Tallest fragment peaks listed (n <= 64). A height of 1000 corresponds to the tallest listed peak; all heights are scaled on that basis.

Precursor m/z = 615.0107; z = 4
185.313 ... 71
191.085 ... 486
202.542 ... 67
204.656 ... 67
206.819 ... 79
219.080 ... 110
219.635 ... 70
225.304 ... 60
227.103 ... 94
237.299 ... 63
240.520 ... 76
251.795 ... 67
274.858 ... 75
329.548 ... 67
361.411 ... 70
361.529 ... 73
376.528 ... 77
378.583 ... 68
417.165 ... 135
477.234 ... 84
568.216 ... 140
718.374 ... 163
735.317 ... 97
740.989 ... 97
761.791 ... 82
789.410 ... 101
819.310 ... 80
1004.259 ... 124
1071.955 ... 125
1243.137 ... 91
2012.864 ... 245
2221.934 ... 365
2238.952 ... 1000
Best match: SMPEDESHTSHDNSNADQNTLK - 60%
Peak assignments:
a2: 191.085
b2: 219.080
int PE: 227.103
y6: 718.374
y7: 789.410
y18: 2012.864
y20-NH3: 2221.934
y20: 2238.952

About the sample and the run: The specimen is from Saccharomyces cerevisiae. Recorded for this sample: material: affinity pull-down eluate. Protease: trypsin. Source instrument: Orbitrap Fusion Lumos. Where isotope peaks gave a fragment's charge, it was converted to its singly charged m/z.